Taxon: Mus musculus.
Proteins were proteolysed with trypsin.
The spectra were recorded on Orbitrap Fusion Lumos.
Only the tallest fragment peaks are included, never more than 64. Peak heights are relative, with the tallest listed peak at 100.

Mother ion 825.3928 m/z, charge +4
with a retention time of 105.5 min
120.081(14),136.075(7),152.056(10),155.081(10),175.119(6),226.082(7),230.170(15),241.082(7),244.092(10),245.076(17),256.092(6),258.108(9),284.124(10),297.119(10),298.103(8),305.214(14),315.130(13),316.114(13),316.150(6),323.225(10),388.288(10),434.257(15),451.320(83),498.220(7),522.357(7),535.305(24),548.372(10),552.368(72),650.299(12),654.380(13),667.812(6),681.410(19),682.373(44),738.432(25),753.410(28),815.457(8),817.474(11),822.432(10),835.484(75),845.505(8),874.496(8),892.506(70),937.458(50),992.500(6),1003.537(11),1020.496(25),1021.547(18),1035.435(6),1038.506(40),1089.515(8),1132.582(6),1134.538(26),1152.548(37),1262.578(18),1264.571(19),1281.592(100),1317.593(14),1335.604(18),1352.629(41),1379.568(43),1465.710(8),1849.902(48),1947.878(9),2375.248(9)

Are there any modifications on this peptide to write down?
Yes. Modification list: a TMTpro tag on the N-terminus, phosphorylation on S5 and a TMTpro tag on K25.

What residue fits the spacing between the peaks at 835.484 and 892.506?
The separation is 57.022, consistent with glycine (G) at residue mass 57.021.

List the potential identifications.
[TMTpro]-ETFAS[Phospho]DTNEALASLDEAQEGPGETK[TMTpro] - high; [TMTpro]-ETFASDT[Phospho]NEALASLDEAQEGPGETK[TMTpro] - very low
Positional isomers that this scan does not fully resolve.

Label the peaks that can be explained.
120.081 (imm(F)), 155.081 (internal GP), 226.082 (internal NE-18), 244.092 (internal NE), 245.076 (internal DE), 258.108 (internal QE), 284.124 (internal EGP), 297.119 (internal NEA-18), 298.103 (internal DEA-18), 305.214 (whole tag), 315.130 (internal NEA), 316.114 (internal DEA), 316.150 (internal SLD), 434.257 (b1), 451.320 (y1), 535.305 (b2), 552.368 (y2), 654.380 (a3), 681.410 (y3), 682.373 (b3), 738.432 (y4), 753.410 (b4), 817.474 (y5-18), 822.432 (b5-98), 835.484 (y5), 874.496 (y6-18), 892.506 (y6), 937.458 (b6-98), 1003.537 (y7-18), 1021.547 (y7), 1035.435 (b6), 1038.506 (b7-98), 1152.548 (b8-98), 1264.571 (y21-18^2), 1281.592 (b9-98), 1352.629 (b10-98), 1379.568 (b9), 1465.710 (b11-98)

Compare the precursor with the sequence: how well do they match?
We calculate m/z 825.3928, so the error is -0.1 ppm.

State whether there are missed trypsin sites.
Zero missed sites.

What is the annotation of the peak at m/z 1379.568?
Peak m/z 1379.568 -> b9: the first 9 residues (ETFASDTNE), charge 1+.